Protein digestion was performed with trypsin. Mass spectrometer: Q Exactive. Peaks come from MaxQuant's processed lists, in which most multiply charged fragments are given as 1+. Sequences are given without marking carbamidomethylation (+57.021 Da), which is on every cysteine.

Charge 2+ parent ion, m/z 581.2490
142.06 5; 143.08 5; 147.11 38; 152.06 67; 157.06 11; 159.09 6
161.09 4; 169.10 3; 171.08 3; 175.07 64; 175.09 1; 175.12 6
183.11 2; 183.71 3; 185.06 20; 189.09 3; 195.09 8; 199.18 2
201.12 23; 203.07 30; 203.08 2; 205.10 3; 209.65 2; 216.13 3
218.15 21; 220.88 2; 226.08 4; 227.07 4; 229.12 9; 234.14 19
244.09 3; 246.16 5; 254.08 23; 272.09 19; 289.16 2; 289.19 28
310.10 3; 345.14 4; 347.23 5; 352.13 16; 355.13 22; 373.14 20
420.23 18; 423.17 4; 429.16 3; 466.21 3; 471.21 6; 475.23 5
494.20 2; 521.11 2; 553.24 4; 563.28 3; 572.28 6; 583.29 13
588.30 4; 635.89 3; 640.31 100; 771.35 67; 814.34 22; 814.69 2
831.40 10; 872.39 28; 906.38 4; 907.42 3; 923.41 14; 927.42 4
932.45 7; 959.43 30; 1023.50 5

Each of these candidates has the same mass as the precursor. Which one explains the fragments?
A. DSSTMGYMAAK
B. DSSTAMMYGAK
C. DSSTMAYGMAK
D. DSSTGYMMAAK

Which one? A, DSSTMGYMAAK. Number of matched b and y ions: 10 for A, 6 for B, 7 for C and 8 for D.

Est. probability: 99%
Interpreted peaks: 147.11 is y1+; 218.15 is y2+; 289.19 is y3+; 420.23 is y4+; 583.29 is y5+; 640.31 is y6+; 771.35 is y7+; 872.39 is y8+; 959.43 is y9+; 203.07 is b2+; 201.12 is y2-NH3+; 471.21 is y9-H2O++; 185.06 is b2-H2O+; 272.09 is b3-H2O+; 373.14 is b4-H2O+; 175.07 is a2+; 143.08 is AA internal; 161.09 is ST-CO internal; 171.08 is ST-H2O internal; 189.09 is ST internal; 352.13 is MGY internal; 423.17 is GYMA internal